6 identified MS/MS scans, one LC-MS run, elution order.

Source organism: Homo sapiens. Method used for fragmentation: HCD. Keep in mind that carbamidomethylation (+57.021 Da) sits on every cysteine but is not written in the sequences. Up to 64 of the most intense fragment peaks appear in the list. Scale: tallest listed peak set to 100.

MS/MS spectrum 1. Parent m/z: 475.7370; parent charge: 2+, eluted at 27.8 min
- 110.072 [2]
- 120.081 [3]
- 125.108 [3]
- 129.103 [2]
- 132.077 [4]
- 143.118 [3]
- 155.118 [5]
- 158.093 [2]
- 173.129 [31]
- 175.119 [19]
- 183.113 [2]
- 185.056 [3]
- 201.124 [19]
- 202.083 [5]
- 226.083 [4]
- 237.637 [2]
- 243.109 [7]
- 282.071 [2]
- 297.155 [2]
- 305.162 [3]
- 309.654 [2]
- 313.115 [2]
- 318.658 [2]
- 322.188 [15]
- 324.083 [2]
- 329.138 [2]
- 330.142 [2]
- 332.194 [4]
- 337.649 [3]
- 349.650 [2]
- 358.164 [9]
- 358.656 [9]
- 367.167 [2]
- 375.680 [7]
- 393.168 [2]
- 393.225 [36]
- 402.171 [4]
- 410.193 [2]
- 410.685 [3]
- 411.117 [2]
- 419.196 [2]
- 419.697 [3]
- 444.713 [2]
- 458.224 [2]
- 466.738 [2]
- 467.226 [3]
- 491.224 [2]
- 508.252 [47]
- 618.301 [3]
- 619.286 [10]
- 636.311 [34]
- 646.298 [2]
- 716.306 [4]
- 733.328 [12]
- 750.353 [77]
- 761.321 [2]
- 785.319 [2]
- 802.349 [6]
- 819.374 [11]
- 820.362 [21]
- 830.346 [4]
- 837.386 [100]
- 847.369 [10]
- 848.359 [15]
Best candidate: LSNQDAFR
P(correct): 99%
Calculated mass: 949.4617 Da
Taxon: Homo sapiens
Observed mass: 949.459 Da
Peaks accounted for:
- 110.072 [2] <?>
- 120.081 [3] <imm(F)>
- 125.108 [3] <?>
- 129.103 [2] <?>
- 132.077 [4] <?>
- 143.118 [3] <?>
- 155.118 [5] <?>
- 158.093 [2] <y1-NH3>
- 173.129 [31] <a2>
- 175.119 [19] <y1>
- 183.113 [2] <b2-H2O>
- 185.056 [3] <?>
- 201.124 [19] <b2>
- 202.083 [5] <int. SN>
- 226.083 [4] <?>
- 237.637 [2] <?>
- 243.109 [7] <int. NQ>
- 282.071 [2] <?>
- 297.155 [2] <b3-H2O>
- 305.162 [3] <y2-NH3>
- 309.654 [2] <y5-H2O^2>
- 313.115 [2] <?>
- 318.658 [2] <y5^2>
- 322.188 [15] <y2>
- 324.083 [2] <?>
- 329.138 [2] <?>
- 330.142 [2] <int. SNQ>
- 332.194 [4] <?>
- 337.649 [3] <?>
- 349.650 [2] <?>
- 358.164 [9] <?>
- 358.656 [9] <?>
- 367.167 [2] <y6-NH3^2>
- 375.680 [7] <y6^2>
- 393.168 [2] <?>
- 393.225 [36] <y3>
- 402.171 [4] <?>
- 410.193 [2] <y7-H2O^2>
- 410.685 [3] <y7-NH3^2>
- 411.117 [2] <?>
- 419.196 [2] <y7^2>
- 419.697 [3] <?>
- 444.713 [2] <?>
- 458.224 [2] <?>
- 466.738 [2] <p-H2O^2>
- 467.226 [3] <p-NH3^2>
- 491.224 [2] <y4-NH3>
- 508.252 [47] <y4>
- 618.301 [3] <y5-H2O>
- 619.286 [10] <y5-NH3>
- 636.311 [34] <y5>
- 646.298 [2] <?>
- 716.306 [4] <?>
- 733.328 [12] <y6-NH3>
- 750.353 [77] <y6>
- 761.321 [2] <?>
- 785.319 [2] <?>
- 802.349 [6] <?>
- 819.374 [11] <y7-H2O>
- 820.362 [21] <y7-NH3>
- 830.346 [4] <?>
- 837.386 [100] <y7>
- 847.369 [10] <?>
- 848.359 [15] <?>

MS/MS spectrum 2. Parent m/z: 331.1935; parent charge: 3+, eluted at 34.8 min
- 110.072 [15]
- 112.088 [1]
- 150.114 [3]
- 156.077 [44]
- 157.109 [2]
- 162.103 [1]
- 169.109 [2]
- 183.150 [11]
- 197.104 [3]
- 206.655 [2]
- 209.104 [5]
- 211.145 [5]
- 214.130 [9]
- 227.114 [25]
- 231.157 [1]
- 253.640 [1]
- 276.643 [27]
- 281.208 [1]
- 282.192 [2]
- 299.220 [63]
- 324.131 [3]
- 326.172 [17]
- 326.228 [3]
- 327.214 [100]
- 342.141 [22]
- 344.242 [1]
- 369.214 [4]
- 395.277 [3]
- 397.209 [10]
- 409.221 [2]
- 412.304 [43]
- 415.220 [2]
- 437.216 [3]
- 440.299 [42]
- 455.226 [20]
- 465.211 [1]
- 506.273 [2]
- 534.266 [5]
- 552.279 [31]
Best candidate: RGIIPLDAH
P(correct): 99%
Calculated mass: 990.5611 Da
Taxon: Homo sapiens
Observed mass: 990.559 Da
Peaks accounted for:
- 110.072 [15] <imm(H)>
- 112.088 [1] <imm(R-NH3)>
- 150.114 [3] <?>
- 156.077 [44] <y1>
- 157.109 [2] <?>
- 162.103 [1] <?>
- 169.109 [2] <?>
- 183.150 [11] <int. IP-CO>
- 197.104 [3] <b2-NH3>
- 206.655 [2] <?>
- 209.104 [5] <y2-H2O>
- 211.145 [5] <int. IP>
- 214.130 [9] <b2>
- 227.114 [25] <y2>
- 231.157 [1] <?>
- 253.640 [1] <?>
- 276.643 [27] <y5^2>
- 281.208 [1] <?>
- 282.192 [2] <?>
- 299.220 [63] <a3>
- 324.131 [3] <y3-H2O>
- 326.172 [17] <int. PLD>
- 326.228 [3] <?>
- 327.214 [100] <b3>
- 342.141 [22] <y3>
- 344.242 [1] <?>
- 369.214 [4] <?>
- 395.277 [3] <?>
- 397.209 [10] <int. PLDA>
- 409.221 [2] <?>
- 412.304 [43] <a4>
- 415.220 [2] <?>
- 437.216 [3] <y4-H2O>
- 440.299 [42] <b4>
- 455.226 [20] <y4>
- 465.211 [1] <?>
- 506.273 [2] <?>
- 534.266 [5] <y5-H2O>
- 552.279 [31] <y5>

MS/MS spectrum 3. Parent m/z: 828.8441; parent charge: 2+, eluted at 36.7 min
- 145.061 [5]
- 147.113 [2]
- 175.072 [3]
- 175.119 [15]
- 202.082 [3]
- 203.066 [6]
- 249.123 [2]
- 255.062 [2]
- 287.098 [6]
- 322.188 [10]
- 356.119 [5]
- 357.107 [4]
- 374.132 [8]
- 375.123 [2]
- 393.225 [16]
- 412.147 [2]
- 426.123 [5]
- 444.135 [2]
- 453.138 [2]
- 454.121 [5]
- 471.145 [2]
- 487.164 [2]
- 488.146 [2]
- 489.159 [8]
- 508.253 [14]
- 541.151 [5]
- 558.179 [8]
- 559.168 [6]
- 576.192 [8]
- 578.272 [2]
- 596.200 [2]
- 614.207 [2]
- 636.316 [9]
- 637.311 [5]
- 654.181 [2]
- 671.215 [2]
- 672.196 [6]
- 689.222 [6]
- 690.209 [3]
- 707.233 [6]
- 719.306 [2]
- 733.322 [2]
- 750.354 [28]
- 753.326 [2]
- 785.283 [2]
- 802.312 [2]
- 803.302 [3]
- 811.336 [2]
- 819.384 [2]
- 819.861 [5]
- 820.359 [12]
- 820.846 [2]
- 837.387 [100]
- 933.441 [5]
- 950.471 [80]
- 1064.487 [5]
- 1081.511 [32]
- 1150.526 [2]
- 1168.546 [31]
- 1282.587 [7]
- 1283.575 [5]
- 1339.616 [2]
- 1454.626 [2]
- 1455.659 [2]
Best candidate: DSN(+0.98)GNSMLSNQDAFR
P(correct): 95%
Also possible: DSNGN(+0.98)SMLSNQDAFR (5%)
Calculated mass: 1655.6846 Da
Taxon: Homo sapiens
Observed mass: 1655.674 Da
Peaks accounted for under the best match:
- 145.061 [5] <?>
- 147.113 [2] <?>
- 175.072 [3] <a2>
- 175.119 [15] <y1>
- 202.082 [3] <int. NS>
- 203.066 [6] <b2>
- 249.123 [2] <?>
- 255.062 [2] <?>
- 287.098 [6] <int. N(+0.98)GN>
- 322.188 [10] <y2>
- 356.119 [5] <?>
- 357.107 [4] <b4-H2O>
- 374.132 [8] <int. SN(+0.98)GN>
- 375.123 [2] <?>
- 393.225 [16] <y3>
- 412.147 [2] <?>
- 426.123 [5] <?>
- 444.135 [2] <?>
- 453.138 [2] <?>
- 454.121 [5] <?>
- 471.145 [2] <b5-H2O>
- 487.164 [2] <?>
- 488.146 [2] <?>
- 489.159 [8] <b5>
- 508.253 [14] <y4>
- 541.151 [5] <?>
- 558.179 [8] <b6-H2O>
- 559.168 [6] <b6-NH3>
- 576.192 [8] <b6>
- 578.272 [2] <?>
- 596.200 [2] <?>
- 614.207 [2] <?>
- 636.316 [9] <y5>
- 637.311 [5] <?>
- 654.181 [2] <?>
- 671.215 [2] <?>
- 672.196 [6] <?>
- 689.222 [6] <b7-H2O>
- 690.209 [3] <b7-NH3>
- 707.233 [6] <b7>
- 719.306 [2] <y13-NH3^2>
- 733.322 [2] <y6-NH3>
- 750.354 [28] <y6>
- 753.326 [2] <?>
- 785.283 [2] <?>
- 802.312 [2] <b8-H2O>
- 803.302 [3] <?>
- 811.336 [2] <?>
- 819.384 [2] <y7-H2O>
- 819.861 [5] <?>
- 820.359 [12] <y7-NH3>
- 820.846 [2] <?>
- 837.387 [100] <y7>
- 933.441 [5] <y8-NH3>
- 950.471 [80] <y8>
- 1064.487 [5] <y9-NH3>
- 1081.511 [32] <y9>
- 1150.526 [2] <y10-H2O>
- 1168.546 [31] <y10>
- 1282.587 [7] <y11>
- 1283.575 [5] <?>
- 1339.616 [2] <y12>
- 1454.626 [2] <y13>
- 1455.659 [2] <?>

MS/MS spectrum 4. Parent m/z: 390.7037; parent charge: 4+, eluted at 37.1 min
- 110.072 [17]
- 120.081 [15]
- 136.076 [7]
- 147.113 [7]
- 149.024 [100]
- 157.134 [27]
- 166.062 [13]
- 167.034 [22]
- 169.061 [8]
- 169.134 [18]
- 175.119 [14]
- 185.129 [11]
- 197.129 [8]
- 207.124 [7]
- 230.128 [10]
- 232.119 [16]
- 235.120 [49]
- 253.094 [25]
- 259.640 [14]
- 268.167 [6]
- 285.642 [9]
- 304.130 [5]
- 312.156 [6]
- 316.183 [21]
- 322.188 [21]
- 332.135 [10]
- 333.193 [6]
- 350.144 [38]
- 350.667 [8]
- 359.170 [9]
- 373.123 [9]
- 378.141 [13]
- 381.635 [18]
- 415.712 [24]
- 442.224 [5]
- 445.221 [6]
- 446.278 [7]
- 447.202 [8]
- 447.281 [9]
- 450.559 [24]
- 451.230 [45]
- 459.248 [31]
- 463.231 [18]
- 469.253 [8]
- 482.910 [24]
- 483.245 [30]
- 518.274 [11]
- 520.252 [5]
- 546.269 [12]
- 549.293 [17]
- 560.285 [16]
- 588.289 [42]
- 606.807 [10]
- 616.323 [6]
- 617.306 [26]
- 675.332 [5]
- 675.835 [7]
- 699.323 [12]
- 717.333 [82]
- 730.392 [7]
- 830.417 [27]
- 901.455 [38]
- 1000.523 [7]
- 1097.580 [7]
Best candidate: IPHDPVALEEHFR
P(correct): 99%
Calculated mass: 1558.7892 Da
Taxon: Homo sapiens
Observed mass: 1558.786 Da
Peaks accounted for:
- 110.072 [17] <imm(H)>
- 120.081 [15] <imm(F)>
- 136.076 [7] <?>
- 147.113 [7] <?>
- 149.024 [100] <?>
- 157.134 [27] <int. AL-CO>
- 166.062 [13] <?>
- 167.034 [22] <?>
- 169.061 [8] <?>
- 169.134 [18] <int. PV-CO>
- 175.119 [14] <y1>
- 185.129 [11] <int. AL>
- 197.129 [8] <int. PV>
- 207.124 [7] <int. PH-CO>
- 230.128 [10] <y3^2>
- 232.119 [16] <b4^2>
- 235.120 [49] <int. PH>
- 253.094 [25] <int. HD>
- 259.640 [14] <?>
- 268.167 [6] <int. PVA>
- 285.642 [9] <y4-H2O^2>
- 304.130 [5] <?>
- 312.156 [6] <int. DPV>
- 316.183 [21] <?>
- 322.188 [21] <y2>
- 332.135 [10] <?>
- 333.193 [6] <?>
- 350.144 [38] <int. PHD>
- 350.667 [8] <?>
- 359.170 [9] <y5^2>
- 373.123 [9] <?>
- 378.141 [13] <?>
- 381.635 [18] <?>
- 415.712 [24] <y6^2>
- 442.224 [5] <y3-NH3>
- 445.221 [6] <b4-H2O>
- 446.278 [7] <?>
- 447.202 [8] <int. PHDP>
- 447.281 [9] <?>
- 450.559 [24] <y11^3>
- 451.230 [45] <y7^2>
- 459.248 [31] <y3>
- 463.231 [18] <b4>
- 469.253 [8] <?>
- 482.910 [24] <y12^3>
- 483.245 [30] <y12^3 13C>
- 518.274 [11] <?>
- 520.252 [5] <?>
- 546.269 [12] <int. PHDPV>
- 549.293 [17] <y9^2>
- 560.285 [16] <b5>
- 588.289 [42] <y4>
- 606.807 [10] <y10^2>
- 616.323 [6] <?>
- 617.306 [26] <int. PHDPVA>
- 675.332 [5] <y11^2>
- 675.835 [7] <y11^2 13C>
- 699.323 [12] <y5-H2O>
- 717.333 [82] <y5>
- 730.392 [7] <b7>
- 830.417 [27] <y6>
- 901.455 [38] <y7>
- 1000.523 [7] <y8>
- 1097.580 [7] <y9>

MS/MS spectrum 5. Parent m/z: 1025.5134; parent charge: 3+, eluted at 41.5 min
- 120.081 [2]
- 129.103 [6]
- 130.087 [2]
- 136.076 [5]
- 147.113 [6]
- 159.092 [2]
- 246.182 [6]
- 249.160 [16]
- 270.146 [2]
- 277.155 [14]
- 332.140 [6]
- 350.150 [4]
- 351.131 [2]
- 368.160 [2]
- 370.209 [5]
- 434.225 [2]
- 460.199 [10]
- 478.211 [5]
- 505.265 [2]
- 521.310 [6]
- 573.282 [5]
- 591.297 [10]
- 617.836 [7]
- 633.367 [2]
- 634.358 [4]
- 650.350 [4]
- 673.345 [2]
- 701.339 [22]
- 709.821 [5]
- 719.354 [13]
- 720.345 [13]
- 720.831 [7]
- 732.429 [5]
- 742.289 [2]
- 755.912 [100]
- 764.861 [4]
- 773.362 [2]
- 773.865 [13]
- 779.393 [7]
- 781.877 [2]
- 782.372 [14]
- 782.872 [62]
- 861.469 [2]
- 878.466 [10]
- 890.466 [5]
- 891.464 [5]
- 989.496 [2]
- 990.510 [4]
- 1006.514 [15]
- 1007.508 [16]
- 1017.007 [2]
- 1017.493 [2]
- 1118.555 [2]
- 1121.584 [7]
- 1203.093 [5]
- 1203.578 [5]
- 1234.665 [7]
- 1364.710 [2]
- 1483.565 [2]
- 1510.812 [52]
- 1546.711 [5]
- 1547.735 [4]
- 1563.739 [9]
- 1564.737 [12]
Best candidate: (+42.01)-GPVSSQGYMPYLNKYILDKVEEGAFVK
P(correct): 90%
Calculated mass: 3073.5471 Da
Taxon: Homo sapiens
Observed mass: 3073.518 Da
Peaks accounted for:
- 120.081 [2] <imm(F)>
- 129.103 [6] <y1-H2O>
- 130.087 [2] <y1-NH3>
- 136.076 [5] <imm(Y)>
- 147.113 [6] <y1>
- 159.092 [2] <?>
- 246.182 [6] <y2>
- 249.160 [16] <int. YL-CO>
- 270.146 [2] <?>
- 277.155 [14] <int. YL>
- 332.140 [6] <?>
- 350.150 [4] <?>
- 351.131 [2] <?>
- 368.160 [2] <?>
- 370.209 [5] <?>
- 434.225 [2] <?>
- 460.199 [10] <?>
- 478.211 [5] <?>
- 505.265 [2] <int. YILD>
- 521.310 [6] <y5>
- 573.282 [5] <?>
- 591.297 [10] <?>
- 617.836 [7] <y11^2>
- 633.367 [2] <?>
- 634.358 [4] <?>
- 650.350 [4] <y6>
- 673.345 [2] <?>
- 701.339 [22] <?>
- 709.821 [5] <?>
- 719.354 [13] <?>
- 720.345 [13] <?>
- 720.831 [7] <?>
- 732.429 [5] <?>
- 742.289 [2] <?>
- 755.912 [100] <y13^2>
- 764.861 [4] <?>
- 773.362 [2] <?>
- 773.865 [13] <b14-H2O^2>
- 779.393 [7] <y7>
- 781.877 [2] <?>
- 782.372 [14] <?>
- 782.872 [62] <b14^2>
- 861.469 [2] <?>
- 878.466 [10] <y8>
- 890.466 [5] <?>
- 891.464 [5] <?>
- 989.496 [2] <?>
- 990.510 [4] <?>
- 1006.514 [15] <?>
- 1007.508 [16] <?>
- 1017.007 [2] <?>
- 1017.493 [2] <?>
- 1118.555 [2] <?>
- 1121.584 [7] <y10>
- 1203.093 [5] <?>
- 1203.578 [5] <?>
- 1234.665 [7] <y11>
- 1364.710 [2] <?>
- 1483.565 [2] <?>
- 1510.812 [52] <y13>
- 1546.711 [5] <?>
- 1547.735 [4] <?>
- 1563.739 [9] <?>
- 1564.737 [12] <b14>

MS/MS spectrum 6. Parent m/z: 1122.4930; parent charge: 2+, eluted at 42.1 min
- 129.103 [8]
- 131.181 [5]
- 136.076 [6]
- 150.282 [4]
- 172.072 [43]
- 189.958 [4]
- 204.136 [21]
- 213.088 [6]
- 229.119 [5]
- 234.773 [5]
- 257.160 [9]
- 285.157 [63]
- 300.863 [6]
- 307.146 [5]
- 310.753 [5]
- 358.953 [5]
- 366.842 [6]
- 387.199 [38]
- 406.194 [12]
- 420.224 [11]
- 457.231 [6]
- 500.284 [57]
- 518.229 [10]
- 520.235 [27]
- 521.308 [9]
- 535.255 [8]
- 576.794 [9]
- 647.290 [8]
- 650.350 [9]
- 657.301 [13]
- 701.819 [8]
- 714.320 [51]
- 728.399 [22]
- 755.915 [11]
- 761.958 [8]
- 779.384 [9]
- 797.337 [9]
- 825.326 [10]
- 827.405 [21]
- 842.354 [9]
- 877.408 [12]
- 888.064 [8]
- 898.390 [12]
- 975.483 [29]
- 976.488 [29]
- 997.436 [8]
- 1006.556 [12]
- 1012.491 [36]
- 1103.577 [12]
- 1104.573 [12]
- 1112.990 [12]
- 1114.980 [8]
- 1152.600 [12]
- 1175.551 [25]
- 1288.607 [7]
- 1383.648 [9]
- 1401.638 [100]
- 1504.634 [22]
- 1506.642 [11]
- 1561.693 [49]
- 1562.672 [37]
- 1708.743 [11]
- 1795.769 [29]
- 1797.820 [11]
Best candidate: NLYSFGCPEYGQLGHNSDGK as its M+1 isotope
P(correct): 90%
Calculated mass: 2241.9749 Da
Taxon: Homo sapiens
Observed mass: 2242.971 Da (M+1 peak)
Peaks accounted for:
- 129.103 [8] <y1-H2O>
- 131.181 [5] <?>
- 136.076 [6] <imm(Y)>
- 150.282 [4] <?>
- 172.072 [43] <?>
- 189.958 [4] <?>
- 204.136 [21] <y2>
- 213.088 [6] <?>
- 229.119 [5] <?>
- 234.773 [5] <?>
- 257.160 [9] <?>
- 285.157 [63] <?>
- 300.863 [6] <?>
- 307.146 [5] <?>
- 310.753 [5] <?>
- 358.953 [5] <?>
- 366.842 [6] <?>
- 387.199 [38] <?>
- 406.194 [12] <y4>
- 420.224 [11] <?>
- 457.231 [6] <?>
- 500.284 [57] <?>
- 518.229 [10] <?>
- 520.235 [27] <y5>
- 521.308 [9] <?>
- 535.255 [8] <?>
- 576.794 [9] <?>
- 647.290 [8] <?>
- 650.350 [9] <?>
- 657.301 [13] <y6>
- 701.819 [8] <?>
- 714.320 [51] <y7>
- 728.399 [22] <?>
- 755.915 [11] <?>
- 761.958 [8] <?>
- 779.384 [9] <?>
- 797.337 [9] <?>
- 825.326 [10] <b7-NH3>
- 827.405 [21] <y8>
- 842.354 [9] <b7>
- 877.408 [12] <?>
- 888.064 [8] <?>
- 898.390 [12] <?>
- 975.483 [29] <?>
- 976.488 [29] <?>
- 997.436 [8] <?>
- 1006.556 [12] <?>
- 1012.491 [36] <y10>
- 1103.577 [12] <?>
- 1104.573 [12] <?>
- 1112.990 [12] <p-H2O^2>
- 1114.980 [8] <?>
- 1152.600 [12] <?>
- 1175.551 [25] <y11>
- 1288.607 [7] <?>
- 1383.648 [9] <y13-H2O>
- 1401.638 [100] <y13>
- 1504.634 [22] <?>
- 1506.642 [11] <?>
- 1561.693 [49] <y14>
- 1562.672 [37] <?>
- 1708.743 [11] <?>
- 1795.769 [29] <?>
- 1797.820 [11] <?>